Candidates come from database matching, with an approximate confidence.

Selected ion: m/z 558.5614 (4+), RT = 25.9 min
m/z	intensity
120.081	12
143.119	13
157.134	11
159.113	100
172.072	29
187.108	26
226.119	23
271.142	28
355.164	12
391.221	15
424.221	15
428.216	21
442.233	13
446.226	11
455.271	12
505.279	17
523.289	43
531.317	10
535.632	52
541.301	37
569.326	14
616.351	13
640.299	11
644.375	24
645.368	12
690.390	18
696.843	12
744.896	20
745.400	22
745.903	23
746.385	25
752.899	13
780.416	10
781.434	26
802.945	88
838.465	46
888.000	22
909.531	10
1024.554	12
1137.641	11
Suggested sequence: SVGNVVAPQEIIDKHGAEVLR
Estimated probability: 99%
Modifications: none
Formula: C97H163N29O31
Precursor error: +4.3 ppm
Cleavages seen: 10 of 20
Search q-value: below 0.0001
Taxon: Nitratidesulfovibrio vulgaris
Stretches of unproven order: S1-V2, G3-V5, P8-Q9, E10-I11, G16-R21
Ion assignments: 159.11 = a2 | 802.95 = y14^2+ | 535.63 = y14^3+ | 838.47 = y15^2+ | 172.07 = internal GN | 271.14 = internal VGN | 187.11 = b2 | 781.43 = y7 | 644.38 = y6 | 745.90 = y13-NH3^2+ | 226.12 = b3-H2O | 888.00 = y16^2+ | 690.39 = y12^2+ | 391.22 = y7^2+ | 569.33 = y10^2+ | 1024.55 = y9 | 455.27 = y8^2+ | 355.16 = internal PQE | 1137.64 = y10 | 909.53 = y8

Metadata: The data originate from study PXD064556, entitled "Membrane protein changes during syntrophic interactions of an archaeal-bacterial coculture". Species listed for the study: Nitratidesulfovibrio vulgaris str. Hildenborough and Methanococcus maripaludis S2. The sample: material: whole cells; medium: CCMA medium, anaerobic, 37 °C; time: stationary phase. Proteolytic enzyme: trypsin. Acquisition details: instrument Orbitrap Exploris 480, fragmentation HCD.